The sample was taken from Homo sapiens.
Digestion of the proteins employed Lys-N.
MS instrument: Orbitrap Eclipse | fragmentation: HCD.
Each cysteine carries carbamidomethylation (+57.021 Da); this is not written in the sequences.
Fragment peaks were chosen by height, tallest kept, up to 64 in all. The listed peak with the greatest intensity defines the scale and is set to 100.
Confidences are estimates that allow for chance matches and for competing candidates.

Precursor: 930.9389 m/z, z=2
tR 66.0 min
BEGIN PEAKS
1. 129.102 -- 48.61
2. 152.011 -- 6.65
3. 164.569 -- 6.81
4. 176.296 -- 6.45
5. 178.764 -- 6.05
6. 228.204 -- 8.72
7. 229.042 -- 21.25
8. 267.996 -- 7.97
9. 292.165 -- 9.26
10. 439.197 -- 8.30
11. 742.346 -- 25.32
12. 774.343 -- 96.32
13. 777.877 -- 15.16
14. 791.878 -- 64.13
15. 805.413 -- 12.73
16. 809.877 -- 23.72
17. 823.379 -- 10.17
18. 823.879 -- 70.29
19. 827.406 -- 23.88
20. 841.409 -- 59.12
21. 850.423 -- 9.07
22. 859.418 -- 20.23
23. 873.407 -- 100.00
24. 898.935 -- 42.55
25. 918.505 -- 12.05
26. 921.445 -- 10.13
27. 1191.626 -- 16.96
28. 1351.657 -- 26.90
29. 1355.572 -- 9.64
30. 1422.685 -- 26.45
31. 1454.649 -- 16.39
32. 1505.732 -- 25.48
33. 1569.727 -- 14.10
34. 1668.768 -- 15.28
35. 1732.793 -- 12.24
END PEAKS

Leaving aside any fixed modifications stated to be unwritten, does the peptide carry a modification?
Yes (oxidation on M3).

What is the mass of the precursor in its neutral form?
Subtract 1.00728 from the m/z and multiply the result by 2: 1859.863 Da.

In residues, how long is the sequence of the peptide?
The peptide is 15 residues long.

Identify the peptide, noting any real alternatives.
KYM[+15.9949]ACCLLYRGDVVP
Reliability: very high, 99%

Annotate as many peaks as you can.
y7 (805.413) | y8 (918.505) | y10 (1191.626) | y11 (1351.657) | y12 (1422.685) | y13 (1569.727) | y14 (1732.793) | b2 (292.165) | b3 (439.197) | b12 2+ (774.343) | b13 2+ (823.879) | b14 2+ (873.407) | y13-CH4SO (1505.732)

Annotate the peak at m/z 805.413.
The peak at m/z 805.413 comes from y7, that is, the last 7 residues (YRGDVVP), charge 1+.

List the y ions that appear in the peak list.
y7, y8, y10, y11, y12, y13 and y14.

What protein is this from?
Tubulin alpha chain-like 3 (TUBAL3, A6NHL2), residues 318 to 332; the same sequence is also encoded elsewhere (other genes: 4).

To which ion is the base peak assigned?
The ion at m/z 873.407 is b14 2+, corresponding to the first 14 residues (KYMACCLLYRGDVV), charge 2+.